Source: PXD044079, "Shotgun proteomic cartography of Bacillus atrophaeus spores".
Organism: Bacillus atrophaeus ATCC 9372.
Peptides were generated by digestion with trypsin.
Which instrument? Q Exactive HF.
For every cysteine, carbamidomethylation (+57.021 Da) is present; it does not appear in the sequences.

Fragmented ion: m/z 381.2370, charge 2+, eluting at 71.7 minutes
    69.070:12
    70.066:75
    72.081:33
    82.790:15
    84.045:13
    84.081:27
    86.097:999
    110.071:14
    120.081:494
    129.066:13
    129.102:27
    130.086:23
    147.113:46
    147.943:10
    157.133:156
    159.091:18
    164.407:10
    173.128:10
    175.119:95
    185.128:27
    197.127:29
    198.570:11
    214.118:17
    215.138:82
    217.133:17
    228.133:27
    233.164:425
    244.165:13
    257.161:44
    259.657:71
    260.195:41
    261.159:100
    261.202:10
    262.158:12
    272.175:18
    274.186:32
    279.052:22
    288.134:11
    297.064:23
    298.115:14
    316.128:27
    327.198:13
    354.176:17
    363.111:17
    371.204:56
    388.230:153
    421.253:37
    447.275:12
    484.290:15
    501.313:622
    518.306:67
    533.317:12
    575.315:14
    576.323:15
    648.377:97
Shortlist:
1. FLGGIVR, probability 0.70
2. something else, probability 0.30
Neutral mass: 760.459 Da
Assigned peaks: 72.081 imm V | 86.097 imm L/I | 120.081 imm F | 175.119 y1+ | 228.133 int(LGG) | 233.164 a2+ | 257.161 y2-NH3+ | 261.159 b2+ | 274.186 y2+ | 484.290 y5-NH3+ | 501.313 y5+